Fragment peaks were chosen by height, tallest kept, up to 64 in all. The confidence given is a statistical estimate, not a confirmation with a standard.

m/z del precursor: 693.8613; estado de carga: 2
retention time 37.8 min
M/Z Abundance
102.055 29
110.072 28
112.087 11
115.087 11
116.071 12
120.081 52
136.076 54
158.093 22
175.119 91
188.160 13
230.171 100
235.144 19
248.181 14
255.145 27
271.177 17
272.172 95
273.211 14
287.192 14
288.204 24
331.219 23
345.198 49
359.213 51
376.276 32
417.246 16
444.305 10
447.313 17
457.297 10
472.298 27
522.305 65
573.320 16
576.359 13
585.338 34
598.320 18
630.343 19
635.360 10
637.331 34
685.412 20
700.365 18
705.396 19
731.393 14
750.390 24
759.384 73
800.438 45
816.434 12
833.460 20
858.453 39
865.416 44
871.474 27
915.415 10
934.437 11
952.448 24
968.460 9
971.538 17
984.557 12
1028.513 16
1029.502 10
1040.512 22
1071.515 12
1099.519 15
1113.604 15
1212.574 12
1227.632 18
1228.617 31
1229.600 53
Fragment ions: 230.171 (cleaved tag); 175.119 (y1); 522.305 (y4); 136.076 (imm Y); 120.081 (imm F); 359.213 (b1); 865.416 (b5); 637.331 (y5); 102.055 (imm E); 472.298 (b2); 750.390 (b4); 952.448 (b6); 288.204 (y2); 331.219 (a1); 158.093 (y1-NH3); 271.177 (y2-NH3); 1028.513 (y8); 1099.519 (b7); 1071.515 (a7); 934.437 (b6-H2O); 112.087 (imm R-NH3); 635.360 (b3); 444.305 (a2); 915.415 (y7)
Rank 1: [TMT6plex]-EIYDDSFIR
P(correct): 99%
Modified residues: a TMT 6/10/11-plex tag on the N-terminus | Molecular formula: C60[13C]4H96N13[15N]O20 | Theoretical neutral mass: 1385.7030 Da | Intensity explained: 45% | Bonds covered: 8 of 8 | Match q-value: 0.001 | Measured neutral mass: 1385.708 Da

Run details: Sampled organism(s): Homo sapiens. Conditions of this sample: run type: fraction series; material: synovial tissue; mixed groups: rheumatoid arthritis pools and osteoarthritis pools; extract: high pH reversed-phase peptide fraction. Proteolysis was carried out with trypsin. Fragmentation: HCD; instrument: Q Exactive.